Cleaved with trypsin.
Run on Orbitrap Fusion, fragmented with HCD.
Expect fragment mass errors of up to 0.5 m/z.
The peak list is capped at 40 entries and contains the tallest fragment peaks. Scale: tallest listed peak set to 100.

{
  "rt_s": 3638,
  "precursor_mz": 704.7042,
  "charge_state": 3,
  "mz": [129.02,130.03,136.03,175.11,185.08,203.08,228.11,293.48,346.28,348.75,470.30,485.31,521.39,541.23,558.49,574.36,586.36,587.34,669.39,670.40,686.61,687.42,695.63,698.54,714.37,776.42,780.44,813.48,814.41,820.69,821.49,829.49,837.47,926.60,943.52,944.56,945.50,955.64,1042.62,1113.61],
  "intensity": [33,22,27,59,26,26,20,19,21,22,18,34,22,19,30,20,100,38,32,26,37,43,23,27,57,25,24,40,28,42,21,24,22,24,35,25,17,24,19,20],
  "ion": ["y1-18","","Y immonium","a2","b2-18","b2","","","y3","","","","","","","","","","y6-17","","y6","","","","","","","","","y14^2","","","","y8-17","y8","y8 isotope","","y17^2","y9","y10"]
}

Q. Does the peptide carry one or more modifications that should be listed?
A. No, none to report.

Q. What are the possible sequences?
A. {"TTGNVYAYEAVEQLNIKAK": "99%"}

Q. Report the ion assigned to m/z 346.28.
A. The m/z 346.28 peak is y3, meaning the last 3 residues (KAK), charge 1+.

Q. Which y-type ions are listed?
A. y3, y6, y8, y9, y10, y14 and y17.

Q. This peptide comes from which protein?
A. RING-type E3 ubiquitin-protein ligase PPIL2 (PPIL2, Q13356), residues 121 to 139.

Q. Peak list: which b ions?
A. b2.